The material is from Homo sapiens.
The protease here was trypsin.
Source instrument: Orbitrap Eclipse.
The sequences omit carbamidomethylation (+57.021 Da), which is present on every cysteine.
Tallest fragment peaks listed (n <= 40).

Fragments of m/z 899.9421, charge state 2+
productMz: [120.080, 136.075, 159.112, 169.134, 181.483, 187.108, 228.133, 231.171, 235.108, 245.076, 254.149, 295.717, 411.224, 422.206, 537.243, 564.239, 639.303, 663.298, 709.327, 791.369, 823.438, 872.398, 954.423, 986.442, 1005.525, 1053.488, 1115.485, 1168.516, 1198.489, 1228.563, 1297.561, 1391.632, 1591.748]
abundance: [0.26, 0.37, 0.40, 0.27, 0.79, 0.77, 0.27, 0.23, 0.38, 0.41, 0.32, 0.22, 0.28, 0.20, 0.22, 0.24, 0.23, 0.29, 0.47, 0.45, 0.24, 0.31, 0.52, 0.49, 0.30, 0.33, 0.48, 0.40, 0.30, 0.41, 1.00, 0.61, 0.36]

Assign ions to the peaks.
231.171  y2 +VL
235.108  b2 +YA
663.298  b6
954.423  b8 +QY
1053.488  b9 +V
1168.516  b10 +D
1297.561  b11 +E
136.075  imm Y

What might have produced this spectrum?
YAVDDVQYVDEIASVL (almost certain)